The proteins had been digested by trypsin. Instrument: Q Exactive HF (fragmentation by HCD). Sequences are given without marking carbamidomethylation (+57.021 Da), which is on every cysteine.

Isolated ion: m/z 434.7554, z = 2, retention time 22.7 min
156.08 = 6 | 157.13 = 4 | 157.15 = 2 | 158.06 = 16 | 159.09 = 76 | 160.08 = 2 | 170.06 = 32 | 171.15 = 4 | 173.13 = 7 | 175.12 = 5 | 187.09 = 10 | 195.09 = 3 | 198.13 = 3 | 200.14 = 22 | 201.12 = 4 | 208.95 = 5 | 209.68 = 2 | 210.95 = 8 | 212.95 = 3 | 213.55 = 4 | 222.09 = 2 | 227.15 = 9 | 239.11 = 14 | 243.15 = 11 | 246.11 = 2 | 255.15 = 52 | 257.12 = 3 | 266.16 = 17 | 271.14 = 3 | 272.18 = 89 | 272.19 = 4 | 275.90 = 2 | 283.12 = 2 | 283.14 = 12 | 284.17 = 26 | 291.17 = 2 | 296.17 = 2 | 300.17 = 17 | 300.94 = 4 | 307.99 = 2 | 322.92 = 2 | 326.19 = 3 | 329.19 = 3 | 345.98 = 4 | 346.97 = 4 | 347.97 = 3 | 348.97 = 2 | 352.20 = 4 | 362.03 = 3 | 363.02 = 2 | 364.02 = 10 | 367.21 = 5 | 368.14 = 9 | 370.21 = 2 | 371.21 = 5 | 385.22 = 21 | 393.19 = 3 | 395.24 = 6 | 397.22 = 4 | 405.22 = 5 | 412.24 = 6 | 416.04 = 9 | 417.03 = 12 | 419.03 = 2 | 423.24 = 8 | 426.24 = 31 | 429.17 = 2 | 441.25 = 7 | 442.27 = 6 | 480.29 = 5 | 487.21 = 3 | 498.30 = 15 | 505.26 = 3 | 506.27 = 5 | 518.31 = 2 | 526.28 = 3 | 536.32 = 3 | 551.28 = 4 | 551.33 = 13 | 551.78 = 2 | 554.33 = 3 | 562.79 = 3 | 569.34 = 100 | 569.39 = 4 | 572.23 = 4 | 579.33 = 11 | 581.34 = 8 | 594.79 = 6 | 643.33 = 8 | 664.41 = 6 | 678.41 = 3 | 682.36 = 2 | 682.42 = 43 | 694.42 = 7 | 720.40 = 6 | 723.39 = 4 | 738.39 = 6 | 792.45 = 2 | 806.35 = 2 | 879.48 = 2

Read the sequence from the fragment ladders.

The precursor's neutral mass is 867.496 Da, given m/z 434.7554 and charge 2+.

y ladder, starting at 19.018 for water plus a proton, read from the C-terminus:
y2 284.17: +265.15 = perhaps H + K (order unknown)
y3 385.22: +101.05 = T
y4 498.30: +113.08 = L/I
y5 569.34: +71.04 = A
y6 682.42: +113.08 = L/I
The last y ion falls 186.08 short of MH+, which corresponds to W

b series | from N-terminus | start H+ (1.007):
b2 300.17: +299.16 = perhaps L/I + W (order unknown)
b3 371.21: +71.04 = A

Putting the steps together: WLALT[265.15]. This is not a full sequence. I and L are not distinguished.

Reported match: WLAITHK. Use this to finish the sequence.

- HK: calculated 265.154, observed 265.15
The peptide's calculated mass is 867.497 Da.

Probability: 95%
Identified fragments: 159.09 Imm-W, 239.11 internal-TH, 266.16 y2-H2O, 272.18 a2, 284.17 y2, 300.17 b2, 352.20 internal-ITH, 367.21 y3-H2O, 371.21 b3, 385.22 y3, 423.24 internal-AITH, 426.24 prec-NH3++, 480.29 y4-H2O, 498.30 y4, 551.33 y5-H2O, 569.34 y5, 664.41 y6-H2O, 682.42 y6